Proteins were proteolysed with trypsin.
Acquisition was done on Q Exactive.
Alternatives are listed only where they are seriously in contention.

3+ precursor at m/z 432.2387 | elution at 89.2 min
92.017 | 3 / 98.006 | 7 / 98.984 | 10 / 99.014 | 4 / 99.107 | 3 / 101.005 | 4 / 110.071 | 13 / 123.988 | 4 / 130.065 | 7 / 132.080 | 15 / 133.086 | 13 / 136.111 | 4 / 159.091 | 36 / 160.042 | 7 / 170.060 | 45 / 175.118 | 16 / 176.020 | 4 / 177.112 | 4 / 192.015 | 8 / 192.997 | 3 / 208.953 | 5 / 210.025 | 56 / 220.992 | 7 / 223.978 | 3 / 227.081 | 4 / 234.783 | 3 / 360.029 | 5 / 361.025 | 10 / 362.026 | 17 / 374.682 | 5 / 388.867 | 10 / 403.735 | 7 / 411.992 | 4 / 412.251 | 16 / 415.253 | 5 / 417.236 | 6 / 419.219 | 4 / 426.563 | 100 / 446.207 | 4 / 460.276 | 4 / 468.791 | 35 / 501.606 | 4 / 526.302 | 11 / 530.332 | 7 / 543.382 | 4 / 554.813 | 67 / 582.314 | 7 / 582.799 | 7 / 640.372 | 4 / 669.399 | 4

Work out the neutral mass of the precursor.
The neutral mass is 1293.694 Da, from (m/z − 1.00728) × 3.

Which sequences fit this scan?
WGDIHRLIER, 0.99

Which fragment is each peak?
immonium H at 110.07, immonium W at 159.09, y1 at 175.12, b6-NH3^2 at 374.68, y6-NH3^2 at 403.74, y6^2 at 412.25, p-NH3^3 at 426.56, y7-NH3^2 at 460.28, y7^2 at 468.79, y8^2 at 526.30, y4 at 530.33, y9^2 at 554.81, y5-NH3 at 669.40

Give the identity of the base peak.
m/z 426.563 is due to p-NH3^3, that is, the whole peptide after loss of ammonia.

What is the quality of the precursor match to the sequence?
The mass error is +0.1 ppm, as the calculated m/z is 432.2387.

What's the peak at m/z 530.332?
m/z 530.332 is due to y4, that is, the last 4 residues (LIER), charge 1+.

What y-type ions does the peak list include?
y1, y4, y6, y7, y8 and y9.